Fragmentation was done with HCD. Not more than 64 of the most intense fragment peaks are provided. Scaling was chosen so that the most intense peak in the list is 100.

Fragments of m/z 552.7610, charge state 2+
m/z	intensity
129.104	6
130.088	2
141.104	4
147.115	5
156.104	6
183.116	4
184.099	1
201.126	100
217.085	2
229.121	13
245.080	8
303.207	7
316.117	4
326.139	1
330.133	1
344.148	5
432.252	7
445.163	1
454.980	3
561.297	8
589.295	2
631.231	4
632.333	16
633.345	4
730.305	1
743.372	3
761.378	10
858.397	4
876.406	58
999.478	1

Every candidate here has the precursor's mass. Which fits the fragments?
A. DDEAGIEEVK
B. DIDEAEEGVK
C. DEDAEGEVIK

Best fit: B
The b and y ion matches total 1 for A, 9 for B and 2 for C.

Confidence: 99%
Fragment matches:
- y_1-H2O, 129.104
- y_1-NH3, 130.088
- y_1, 147.115
- a_2, 201.126
- DE-CO internal, 217.085
- b_2, 229.121
- DE internal, 245.080
- y_3, 303.207
- DEA internal, 316.117
- b_3-H2O, 326.139
- EAE internal, 330.133
- b_3, 344.148
- y_4, 432.252
- DEAE internal, 445.163
- y_5, 561.297
- y_6, 632.333
- y_7-H2O, 743.372
- y_7, 761.378
- y_8-H2O, 858.397
- y_8, 876.406